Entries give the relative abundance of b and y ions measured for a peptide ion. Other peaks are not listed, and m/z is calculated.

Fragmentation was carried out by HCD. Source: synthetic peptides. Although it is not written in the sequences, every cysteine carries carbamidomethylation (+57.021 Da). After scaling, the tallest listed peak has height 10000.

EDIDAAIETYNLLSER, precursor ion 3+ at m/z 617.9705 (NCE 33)
175.119  10000 "y1"
245.077  2345 "b2"
358.161  5850 "b3"
391.194  6943 "y3"
504.278  9004 "y4"
615.262  1837 "b6"
617.362  6050 "y5"
731.405  4395 "y6"
894.468  1505 "y7"
1124.558  1572 "y9"

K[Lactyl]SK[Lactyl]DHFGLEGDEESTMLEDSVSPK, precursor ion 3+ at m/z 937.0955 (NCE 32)
147.113  2247 "y1"
244.166  7173 "y2"
259.153  21 "y5++"
288.155  1418 "b2"
331.198  6367 "y3"
370.682  229 "b5++"
430.266  573 "y4"
437.729  210 "y8++"
444.217  365 "b6++"
472.727  1257 "b7++"
488.271  1158 "b3"
503.250  229 "y9++"
517.298  2629 "y5"
529.269  684 "b8++"
553.774  150 "y10++"
593.791  812 "b9++"
603.298  377 "b4"
622.301  253 "b10++"
632.325  3772 "y6"
661.811  94 "y12++"
679.815  3823 "b11++"
726.332  389 "y13++"
740.357  1641 "b5"
744.336  2959 "b12++"
761.368  7944 "y7"
808.857  2471 "b13++"
812.356  182 "y15++"
852.373  804 "b14++"
874.452  10000 "y8"
887.426  1816 "b6"
902.897  479 "b15++"
933.420  216 "y17++"
944.447  1237 "b7"
968.417  216 "b16++"
1005.492  6626 "y9"
1057.531  2219 "b8"
1089.481  208 "b18++"
1106.540  3115 "y10"
1161.508  101 "y21++"
1186.574  2463 "b9"
1190.510  106 "b20++"
1193.572  4082 "y11"
1243.595  269 "b10"
1261.566  339 "y22++"
1283.561  93 "b22++"
1322.614  1389 "y12"
1358.622  1270 "b11"
1451.657  300 "y13"
1487.665  515 "b12"
1566.684  52 "y14"
1616.708  481 "b13"
1623.705  475 "y15"
1804.787  80 "b15"
1865.832  115 "y17"
1935.828  142 "b16"

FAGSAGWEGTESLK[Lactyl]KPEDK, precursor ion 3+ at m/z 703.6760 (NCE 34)
147.113  3914 "y1"
219.113  5464 "b2"
262.140  3015 "y2"
276.134  1442 "b3"
363.166  525 "b4"
488.235  10000 "y4"
616.330  3813 "y5"
652.341  1029 "y11++"
716.862  1229 "y12++"
809.902  836 "y13++"
816.446  6294 "y6"
838.412  1350 "y14++"
873.931  904 "y15++"
929.530  1562 "y7"
945.958  1454 "y17++"
1016.562  1873 "y8"
1145.605  873 "y9"
1246.652  818 "y10"
1303.674  4202 "y11"
1432.717  1824 "y12"

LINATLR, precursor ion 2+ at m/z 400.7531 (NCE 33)
175.119  9829 "y1"
227.175  1372 "b2"
288.203  1124 "y2"
341.218  100 "b3"
389.251  609 "y3"
460.288  1392 "y4"
574.331  10000 "y5"
687.415  1805 "y6"

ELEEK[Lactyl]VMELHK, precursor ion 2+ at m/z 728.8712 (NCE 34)
147.113  6968 "y1"
243.134  3792 "b2"
284.172  7803 "y2"
397.256  3267 "y3"
526.298  3735 "y4"
657.339  10000 "y5"
756.407  7842 "y6"
956.523  4468 "y7"
1085.566  4446 "y8"
1214.609  4851 "y9"

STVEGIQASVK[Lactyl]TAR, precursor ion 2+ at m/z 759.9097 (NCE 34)
175.119  1553 "y1"
189.087  1062 "b2"
246.156  395 "y2"
288.155  690 "b3"
347.204  1042 "y3"
417.198  464 "b4"
466.762  91 "y8++"
474.219  688 "b5"
547.320  1268 "y4"
587.304  246 "b6"
646.388  787 "y5"
733.420  3679 "y6"
786.399  159 "b8"
804.457  6104 "y7"
873.431  847 "b9"
932.516  10000 "y8"
1045.600  1727 "y9"
1102.621  6792 "y10"
1231.664  3586 "y11"
1330.733  694 "y12"

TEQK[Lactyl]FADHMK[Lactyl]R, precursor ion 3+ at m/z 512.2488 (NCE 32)
175.119  7769 "y1"
231.098  5684 "b2"
322.171  3665 "y4++"
359.156  904 "b3"
375.235  1891 "y2"
379.684  1919 "y5++"
415.203  2294 "y6++"
488.737  10000 "y7++"
506.276  4648 "y3"
559.272  595 "b4"
580.756  730 "b9++"
588.795  2620 "y8++"
643.334  3411 "y4"
652.824  1851 "y9++"
706.341  671 "b5"
717.346  3005 "y10++"
758.361  1808 "y5"
777.378  146 "b6"
829.398  2769 "y6"
976.467  3977 "y7"
1176.583  360 "y8"

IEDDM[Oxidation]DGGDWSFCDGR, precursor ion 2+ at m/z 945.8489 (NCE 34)
175.119  10000 "y1"
232.140  2600 "y2"
243.134  2412 "b2"
358.161  2585 "b3"
473.188  3608 "b4"

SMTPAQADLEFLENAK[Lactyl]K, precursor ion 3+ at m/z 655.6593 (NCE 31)
147.113  6797 "y1"
219.080  9248 "b2"
320.127  1755 "b3"
347.229  4036 "y2"
387.721  1863 "y6++"
417.180  643 "b4"
418.266  4646 "y3"
461.256  1285 "y7++"
488.217  412 "b5"
532.309  5649 "y4"
661.352  10000 "y5"
739.380  665 "y12++"
774.436  9219 "y6"
802.340  427 "b8"
823.425  603 "y14++"
921.504  4890 "y7"
1044.467  157 "b10"
1050.547  2957 "y8"
1163.631  366 "y9"
1191.535  922 "b11"
1278.658  392 "y10"
1349.695  1021 "y11"
1548.790  305 "y13"

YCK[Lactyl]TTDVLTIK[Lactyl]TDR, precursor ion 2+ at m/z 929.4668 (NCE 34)
175.119  6567 "y1"
391.194  1414 "y3"
591.310  4768 "y4"
704.394  1514 "y5"
805.441  4675 "y6"
918.525  6626 "y7"
1017.594  3345 "y8"
1132.621  3506 "y9"
1233.668  7646 "y10"
1334.716  10000 "y11"
1534.832  3875 "y12"

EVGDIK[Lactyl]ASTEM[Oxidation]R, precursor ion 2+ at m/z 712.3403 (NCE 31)
175.119  2498 "y1"
229.118  2825 "b2"
286.140  852 "b3"
322.154  1410 "y2"
401.167  2910 "b4"
451.197  483 "y3"
455.719  1014 "y7++"
512.261  1174 "y8++"
514.251  1137 "b5"
552.245  1638 "y4"
598.285  112 "y10++"
639.277  5952 "y5"
710.314  10000 "y6"
714.367  511 "b6"
910.430  8706 "y7"
1023.514  1842 "y8"
1102.526  182 "b10"
1195.562  2491 "y10"
1294.631  64 "y11"

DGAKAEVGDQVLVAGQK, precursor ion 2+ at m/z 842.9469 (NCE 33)
147.113  10000 "y1"
173.056  8477 "b2"
275.171  4307 "y2"
332.193  8076 "y3"
403.230  9736 "y4"
443.225  4265 "b5"
615.382  4028 "y6"
957.536  5815 "y9"
1113.626  8301 "y11"

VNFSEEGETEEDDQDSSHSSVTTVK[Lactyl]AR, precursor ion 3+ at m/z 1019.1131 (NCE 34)
175.119  3582 "y1"
214.119  10000 "b2"
246.156  1381 "y2"
361.187  1538 "b3"
446.272  3269 "y3"
579.317  907 "y10++"
646.388  1548 "y5"
747.436  5269 "y6"
787.892  1210 "y14++"
845.406  1580 "y15++"
846.504  1765 "y7"
902.919  1425 "y16++"
933.536  5396 "y8"
967.440  2542 "y17++"
1020.568  4565 "y9"
1031.962  1183 "y18++"
1082.485  4219 "y19++"
1147.007  1028 "y20++"
1157.627  3601 "y10"
1175.517  3452 "y21++"
1240.039  1584 "y22++"
1244.659  1621 "y11"
1304.560  1148 "y23++"
1331.691  2397 "y12"
1348.076  1642 "y24++"

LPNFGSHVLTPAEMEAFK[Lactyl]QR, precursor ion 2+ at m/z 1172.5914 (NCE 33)
175.119  7305 "y1"
211.144  1138 "b2"
325.187  4487 "b3"
753.368  1753 "b7"
852.436  3230 "b8"
1278.615  10000 "y10"
1379.662  3586 "y11"
1492.746  6079 "y12"
1494.741  2820 "b14"
1623.784  2363 "b15"